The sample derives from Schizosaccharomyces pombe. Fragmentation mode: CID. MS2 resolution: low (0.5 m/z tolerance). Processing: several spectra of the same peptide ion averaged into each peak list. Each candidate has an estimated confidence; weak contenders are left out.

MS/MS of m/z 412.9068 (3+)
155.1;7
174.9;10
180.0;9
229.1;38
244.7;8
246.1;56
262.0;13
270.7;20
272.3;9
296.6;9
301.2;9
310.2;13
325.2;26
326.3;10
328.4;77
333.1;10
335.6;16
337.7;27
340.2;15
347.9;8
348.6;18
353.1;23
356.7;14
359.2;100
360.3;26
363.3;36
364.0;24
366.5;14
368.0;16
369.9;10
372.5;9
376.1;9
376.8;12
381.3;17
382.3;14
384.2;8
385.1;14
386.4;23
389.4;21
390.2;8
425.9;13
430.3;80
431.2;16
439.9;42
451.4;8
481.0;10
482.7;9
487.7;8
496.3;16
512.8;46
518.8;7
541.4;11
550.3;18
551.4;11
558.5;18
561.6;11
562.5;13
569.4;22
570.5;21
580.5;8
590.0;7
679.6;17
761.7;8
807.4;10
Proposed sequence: VTHIVEQAIAR, probability 0.99
Modified residues: none | Matched intensity: 39% | Bonds covered: 8 of 10 | Source protein: Conserved oligomeric Golgi complex subunit 5 (cog5, O42962) | Location: 373-383 | Order taken from the database: H3-V5
Peaks accounted for: {"174.9": "y1", "229.1": "y2-NH3", "246.1": "y2", "310.2": "a3", "340.2": "b6++", "359.2": "y3", "360.3": "y3 M+1", "430.3": "y4", "431.2": "y4 M+1", "439.9": "b8++", "496.3": "b9++", "518.8": "y9++", "550.3": "b5", "558.5": "y5", "569.4": "y10++", "807.4": "b7"}